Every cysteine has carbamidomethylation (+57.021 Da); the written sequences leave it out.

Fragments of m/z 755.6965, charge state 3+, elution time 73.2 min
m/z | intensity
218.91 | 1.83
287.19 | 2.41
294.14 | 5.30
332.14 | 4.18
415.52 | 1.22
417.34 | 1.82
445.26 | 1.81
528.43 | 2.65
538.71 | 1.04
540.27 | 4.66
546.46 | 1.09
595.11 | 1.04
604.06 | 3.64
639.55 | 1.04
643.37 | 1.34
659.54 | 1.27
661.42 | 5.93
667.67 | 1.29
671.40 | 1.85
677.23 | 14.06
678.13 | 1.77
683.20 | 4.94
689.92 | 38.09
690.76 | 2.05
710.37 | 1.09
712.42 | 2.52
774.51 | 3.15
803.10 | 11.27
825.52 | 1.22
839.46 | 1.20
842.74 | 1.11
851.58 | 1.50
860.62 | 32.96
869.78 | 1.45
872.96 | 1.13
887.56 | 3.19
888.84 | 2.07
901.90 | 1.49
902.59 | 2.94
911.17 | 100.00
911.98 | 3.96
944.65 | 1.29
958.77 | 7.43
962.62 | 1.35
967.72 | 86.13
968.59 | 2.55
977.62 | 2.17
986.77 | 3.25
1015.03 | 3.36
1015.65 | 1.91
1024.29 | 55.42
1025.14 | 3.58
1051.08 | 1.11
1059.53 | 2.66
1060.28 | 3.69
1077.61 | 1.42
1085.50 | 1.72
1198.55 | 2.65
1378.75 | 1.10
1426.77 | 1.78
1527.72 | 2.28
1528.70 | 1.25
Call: unidentified

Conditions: The proteins had been digested by trypsin. Fragments were measured at unit resolution, so match them within 0.5 m/z.